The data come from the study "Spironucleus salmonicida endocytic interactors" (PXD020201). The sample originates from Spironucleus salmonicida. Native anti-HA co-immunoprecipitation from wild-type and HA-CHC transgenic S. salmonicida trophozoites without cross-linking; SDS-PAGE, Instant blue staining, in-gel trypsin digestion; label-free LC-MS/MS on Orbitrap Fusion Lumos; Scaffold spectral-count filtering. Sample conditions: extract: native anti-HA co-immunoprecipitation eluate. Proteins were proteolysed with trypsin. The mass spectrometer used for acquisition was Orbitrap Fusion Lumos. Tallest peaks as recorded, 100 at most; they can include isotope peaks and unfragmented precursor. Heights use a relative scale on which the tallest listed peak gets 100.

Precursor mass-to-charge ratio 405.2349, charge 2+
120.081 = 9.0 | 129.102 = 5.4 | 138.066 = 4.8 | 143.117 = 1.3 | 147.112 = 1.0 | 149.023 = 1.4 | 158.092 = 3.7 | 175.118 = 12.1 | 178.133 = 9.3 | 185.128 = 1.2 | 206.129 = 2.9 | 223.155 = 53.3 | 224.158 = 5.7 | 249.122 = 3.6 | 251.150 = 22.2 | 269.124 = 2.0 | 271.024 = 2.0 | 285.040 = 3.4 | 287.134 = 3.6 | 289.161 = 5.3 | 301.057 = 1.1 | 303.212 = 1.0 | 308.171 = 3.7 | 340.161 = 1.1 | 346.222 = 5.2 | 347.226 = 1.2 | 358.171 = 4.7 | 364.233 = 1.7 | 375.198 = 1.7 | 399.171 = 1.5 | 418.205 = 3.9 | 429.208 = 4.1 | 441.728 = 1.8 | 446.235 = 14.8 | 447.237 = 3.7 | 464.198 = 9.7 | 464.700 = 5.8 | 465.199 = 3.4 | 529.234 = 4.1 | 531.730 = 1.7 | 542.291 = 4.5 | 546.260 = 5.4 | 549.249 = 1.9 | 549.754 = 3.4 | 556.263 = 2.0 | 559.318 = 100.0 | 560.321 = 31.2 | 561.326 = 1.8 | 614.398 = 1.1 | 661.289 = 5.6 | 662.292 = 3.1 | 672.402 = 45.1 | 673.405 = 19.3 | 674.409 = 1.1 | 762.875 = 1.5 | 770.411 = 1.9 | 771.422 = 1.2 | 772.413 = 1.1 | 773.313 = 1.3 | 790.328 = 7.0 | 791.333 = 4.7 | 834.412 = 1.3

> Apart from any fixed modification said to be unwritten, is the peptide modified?
No, none to report.

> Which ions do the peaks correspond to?
ion	m/z
y(1) +R	175.118
y(3) +AE	375.198
y(4) +A	446.235
y(5) +L	559.318
y(6) +I	672.402
b(2) +HI	251.150
b(3) +L	364.233
y(1)-17	158.092
y(2)-17	287.134
y(3)-17	358.171
y(4)-17	429.208
y(5)-17	542.291
b(3)-18	346.222
a(2)	223.155
internal LA	185.128
a(2) 13C	224.158
b(3)-18 13C	347.226
y(4) 13C	447.237
y(5) 13C	560.321
y(5) 13C2	561.326
y(6) 13C	673.405
y(6) 13C2	674.409

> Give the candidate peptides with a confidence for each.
{"HILAAER": "99%"}